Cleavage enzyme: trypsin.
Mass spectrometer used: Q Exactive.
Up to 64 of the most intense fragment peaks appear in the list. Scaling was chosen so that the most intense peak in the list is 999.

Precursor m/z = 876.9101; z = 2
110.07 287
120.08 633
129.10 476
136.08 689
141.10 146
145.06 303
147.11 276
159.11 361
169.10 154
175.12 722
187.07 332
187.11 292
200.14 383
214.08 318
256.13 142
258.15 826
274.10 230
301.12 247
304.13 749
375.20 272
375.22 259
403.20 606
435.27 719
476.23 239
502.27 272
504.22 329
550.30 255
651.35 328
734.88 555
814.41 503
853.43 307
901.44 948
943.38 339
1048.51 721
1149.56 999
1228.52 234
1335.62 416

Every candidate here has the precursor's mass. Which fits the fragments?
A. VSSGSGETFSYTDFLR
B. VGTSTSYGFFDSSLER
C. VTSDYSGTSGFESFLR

A, peptide VSSGSGETFSYTDFLR.

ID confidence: 99%
Peak labels: 1149.56 [y9] | 901.44 [y7] | 175.12 [y1] | 1048.51 [y8] | 435.27 [y3] | 136.08 [Y immonium] | 120.08 [F immonium] | 814.41 [y6] | 1335.62 [y11] | 159.11 [a2] | 187.07 [int(GE)] | 651.35 [y5] | 145.06 [int(SG)] | 187.11 [b2] | 550.30 [y4] | 274.10 [int(SGE)] | 169.10 [b2-H2O] | 256.13 [b3-H2O]